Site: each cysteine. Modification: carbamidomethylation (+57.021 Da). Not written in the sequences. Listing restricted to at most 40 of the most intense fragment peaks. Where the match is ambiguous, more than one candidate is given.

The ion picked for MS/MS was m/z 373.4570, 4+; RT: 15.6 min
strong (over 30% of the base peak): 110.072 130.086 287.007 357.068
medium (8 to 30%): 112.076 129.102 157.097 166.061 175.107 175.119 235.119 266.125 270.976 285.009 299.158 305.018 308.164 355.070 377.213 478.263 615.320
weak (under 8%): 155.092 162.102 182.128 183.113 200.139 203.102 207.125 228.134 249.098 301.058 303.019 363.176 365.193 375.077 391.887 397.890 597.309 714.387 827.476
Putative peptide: TTPHQVLVHTTTR
How sure: 99%
Precursor error: -0.8 ppm | Matched intensity: 37% | Bonds covered: 8 of 12 | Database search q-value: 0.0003 | Order not fixed by the main ion series: H4-V6
Peak assignments: 110.072 [H immonium], 175.107 [a_2], 175.119 [y_1], 203.102 [b_2], 299.158 [y_5-H2O(2+)], 308.164 [y_5(2+)], 363.176 [internal-PHQ], 365.193 [internal-HQV], 377.213 [y_3], 397.890 [y_10(3+)], 478.263 [y_4], 597.309 [y_5-H2O], 615.320 [y_5], 714.387 [y_6], 827.476 [y_7]

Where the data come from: Enzymatic digestion was performed using trypsin. The fragments were produced by HCD.